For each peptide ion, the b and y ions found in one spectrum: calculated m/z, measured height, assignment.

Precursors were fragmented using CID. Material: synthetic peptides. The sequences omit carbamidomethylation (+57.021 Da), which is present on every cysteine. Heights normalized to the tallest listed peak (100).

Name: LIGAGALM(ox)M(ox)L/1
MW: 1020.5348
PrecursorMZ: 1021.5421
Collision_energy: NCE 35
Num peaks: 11
426.173 19 y3
483.293 4 b6
539.257 14 y4
596.377 10 b7
610.294 4 y5
667.315 19 y6
738.352 9 y7
743.412 17 b8
795.374 100 y8
890.447 31 b9
908.458 5 y9

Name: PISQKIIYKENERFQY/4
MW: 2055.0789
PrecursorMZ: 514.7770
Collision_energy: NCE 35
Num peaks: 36
182.081 7 y1
211.144 5 b2
298.176 2 b3
334.211 12 b6++
390.753 3 b7++
400.904 2 b10+++
426.235 4 b4
428.701 2 y6++
438.919 9 b11+++
457.208 6 y3
463.898 2 y10+++
472.284 2 b8++
481.933 2 b12+++
501.593 8 y11+++
533.967 3 b13+++
536.332 2 b9++
544.291 3 y12+++
554.330 17 b5
557.270 6 y8++
582.989 4 b14+++
586.977 3 y13+++
600.853 4 b10++
613.309 3 y4
615.988 100 y14+++
625.676 29 b15+++
638.801 39 y9++
653.683 37 y15+++
657.874 7 b11++
667.414 2 b6
695.344 71 y10++
722.396 1 b12++
742.352 2 y5
751.886 30 y11++
815.933 6 y12++
856.395 2 y6
985.437 2 y7

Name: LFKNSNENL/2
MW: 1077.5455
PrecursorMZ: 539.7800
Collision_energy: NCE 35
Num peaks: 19
246.145 13 y2
261.160 27 b2
352.690 1 b6++
375.187 4 y3
389.255 9 b3
409.704 3 y7++
417.211 5 b7++
474.233 38 b8++
483.238 25 y8++
489.230 18 y4
503.298 12 b4
576.262 8 y5
590.330 14 b5
690.305 26 y6
704.373 18 b6
818.400 100 y7
833.415 40 b7
947.458 10 b8
965.469 12 y8

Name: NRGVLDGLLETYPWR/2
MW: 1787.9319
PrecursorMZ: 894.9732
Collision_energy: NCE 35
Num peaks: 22
271.151 1 b2
458.251 5 y3
540.325 3 b5
584.820 1 b11++
621.314 5 y4
655.352 75 b6
712.374 1 b7
722.362 19 y5
825.458 3 b8
837.952 2 y14++
851.405 4 y6
938.542 3 b9
964.489 4 y7
1067.584 13 b10
1077.573 2 y8
1134.594 100 y9
1168.632 3 b11
1249.621 7 y10
1331.695 8 b12
1362.705 5 y11
1518.795 8 y13
1614.828 2 b14

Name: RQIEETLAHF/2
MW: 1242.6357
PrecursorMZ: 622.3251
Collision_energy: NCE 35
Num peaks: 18
285.167 8 b2
303.145 23 y2
374.182 6 y3
379.196 1 b6++
398.251 1 b3
435.738 3 b7++
471.256 2 b8++
487.266 3 y4
527.294 6 b4
539.786 66 b9++
588.314 6 y5
656.336 6 b5
717.357 4 y6
757.384 4 b6
846.399 1 y7
870.468 17 b7
941.505 100 b8
1078.564 1 b9

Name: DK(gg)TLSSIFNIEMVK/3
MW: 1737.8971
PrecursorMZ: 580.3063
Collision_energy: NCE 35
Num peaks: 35
189.114 2 y3++
246.181 7 y2
253.636 2 y4++
286.656 1 b4++
310.178 3 y5++
330.172 3 b5++
358.172 11 b2
367.199 10 y6++
373.688 3 b6++
377.222 25 y3
430.230 22 b7++
440.733 74 y7++
459.220 7 b3
497.276 12 y8++
503.764 34 b8++
506.264 61 y4
540.792 7 y9++
560.785 28 b9++
572.304 13 b4
617.327 29 b10++
619.348 37 y5
640.850 4 y11++
659.336 13 b5
681.849 29 b11++
691.373 7 y12++
733.391 82 y6
746.368 41 b6
747.369 40 b12++
796.903 39 b13++
812.442 3 y13++
859.452 60 b7
880.460 100 y7
993.544 2 y8
1006.520 6 b8
1120.563 3 b9

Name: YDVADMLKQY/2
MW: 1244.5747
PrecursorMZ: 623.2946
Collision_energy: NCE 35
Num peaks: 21
182.081 13 y1
279.098 36 b2
310.140 38 y2
378.166 34 b3
438.235 78 y3
449.203 19 b4
468.728 2 b8++
484.250 6 y8++
532.758 72 b9++
541.763 2 y9++
551.319 35 y4
564.230 26 b5
682.359 33 y5
695.271 25 b6
797.386 63 y6
808.355 90 b7
868.423 64 y7
936.450 69 b8
967.492 36 y8
1064.508 100 b9
1082.519 7 y9

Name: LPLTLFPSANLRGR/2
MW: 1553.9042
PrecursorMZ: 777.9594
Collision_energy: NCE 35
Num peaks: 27
232.140 4 y2
324.228 4 b3
425.276 19 b4
435.749 5 y8++
501.326 4 y4
509.283 19 y9++
538.360 12 b5
565.825 6 y10++
615.369 8 y5
616.349 31 y11++
662.393 1 b12++
672.891 31 y12++
685.428 21 b6
686.406 9 y6
690.904 14 b13++
721.417 60 y13++
869.513 1 b8
870.490 100 y8
940.550 4 b9
1017.559 45 y9
1054.593 3 b10
1130.643 13 y10
1167.677 3 b11
1231.691 17 y11
1323.778 9 b12
1344.775 6 y12
1380.800 6 b13

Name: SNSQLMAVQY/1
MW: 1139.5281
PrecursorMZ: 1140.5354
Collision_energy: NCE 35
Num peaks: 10
417.173 1 b4
530.257 3 b5
611.286 6 y5
661.297 8 b6
724.370 4 y6
732.334 17 b7
831.403 53 b8
852.428 2 y7
939.460 4 y8
959.461 100 b9

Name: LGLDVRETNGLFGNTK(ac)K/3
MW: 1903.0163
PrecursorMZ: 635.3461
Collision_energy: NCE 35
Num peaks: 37
284.197 2 b3
317.218 2 y2
368.703 22 y6++
399.224 5 b4
418.266 3 y3
425.245 5 y7++
442.745 3 b8++
453.756 3 y8++
498.292 2 b5
499.767 9 b9++
510.777 3 y9++
528.278 16 b10++
532.309 9 y4
561.301 5 y10++
584.820 28 b11++
589.330 63 y5
625.822 13 y11++
654.393 3 b6
658.354 36 b12++
686.865 5 b13++
703.873 9 y12++
736.399 100 y6
743.886 3 b14++
753.407 14 y13++
783.436 2 b7
794.410 2 b15++
810.921 20 y14++
849.483 4 y7
867.463 20 y15++
879.463 9 b16++
884.484 3 b8
895.973 22 y16++
906.504 6 y8
998.527 3 b9
1020.547 3 y9
1055.548 12 b10
1168.632 12 b11

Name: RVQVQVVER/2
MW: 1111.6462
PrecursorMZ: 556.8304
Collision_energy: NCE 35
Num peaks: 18
175.119 49 y1
251.653 5 y4++
256.177 15 b2
304.162 4 y2
306.185 5 b5++
355.719 9 b6++
384.235 9 b3
403.230 5 y3
483.304 13 b4
502.298 9 y4
611.362 29 b5
630.357 11 y5
710.431 44 b6
729.425 13 y6
809.499 47 b7
857.484 27 y7
938.542 100 b8
956.552 36 y8

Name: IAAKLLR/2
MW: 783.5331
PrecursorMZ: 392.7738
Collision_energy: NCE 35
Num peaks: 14
175.119 8 y1
185.128 22 b2
256.166 6 b3
265.195 8 y4++
288.203 10 y2
300.713 55 y5++
336.232 100 y6++
384.261 12 b4
401.287 38 y3
497.345 4 b5
529.382 24 y4
600.419 67 y5
610.429 4 b6
671.456 17 y6